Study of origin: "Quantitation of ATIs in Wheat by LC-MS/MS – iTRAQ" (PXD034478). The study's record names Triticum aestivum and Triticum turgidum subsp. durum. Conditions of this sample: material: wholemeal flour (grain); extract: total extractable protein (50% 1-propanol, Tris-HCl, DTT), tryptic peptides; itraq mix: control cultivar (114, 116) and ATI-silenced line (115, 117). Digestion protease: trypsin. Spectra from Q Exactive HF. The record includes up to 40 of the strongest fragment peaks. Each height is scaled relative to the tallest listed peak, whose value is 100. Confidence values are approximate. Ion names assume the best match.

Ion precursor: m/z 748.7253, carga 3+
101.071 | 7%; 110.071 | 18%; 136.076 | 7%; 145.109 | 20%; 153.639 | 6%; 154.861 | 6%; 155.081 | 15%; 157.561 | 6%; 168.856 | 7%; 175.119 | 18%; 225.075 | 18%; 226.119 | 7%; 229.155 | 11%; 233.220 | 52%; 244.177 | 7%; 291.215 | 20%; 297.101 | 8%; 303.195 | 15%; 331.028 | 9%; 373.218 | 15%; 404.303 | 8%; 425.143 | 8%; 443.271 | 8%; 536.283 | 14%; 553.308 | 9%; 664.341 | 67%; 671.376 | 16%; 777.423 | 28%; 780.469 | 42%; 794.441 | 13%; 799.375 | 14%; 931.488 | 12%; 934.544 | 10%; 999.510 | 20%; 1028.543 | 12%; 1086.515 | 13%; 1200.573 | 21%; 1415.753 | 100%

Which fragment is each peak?
- 101.071: immonium Q
- 110.071: immonium H
- 136.076: immonium Y
- 145.109: whole tag
- 175.119: y1
- 373.218: b2
- 536.283: b3
- 664.341: b4
- 777.423: b5
- 799.375: y6
- 931.488: b7
- 999.510: y8
- 1086.515: y9
- 1200.573: y10

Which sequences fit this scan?
1) (+144.10)-DIYQIPGINSTVNMEHIR [99%]

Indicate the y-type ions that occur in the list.
y1, y6, y8, y9 and y10.

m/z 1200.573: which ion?
You are looking at y10 at m/z 1200.573, which corresponds to the last 10 residues (NSTVNMEHIR), charge 1+.

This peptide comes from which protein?
GST C-terminal domain-containing protein (TRITD_6Bv1G019940, A0A9R1B715, Triticum turgidum), residues 312 to 329 (shared; other genes: 1).

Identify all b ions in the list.
b2, b3, b4, b5 and b7.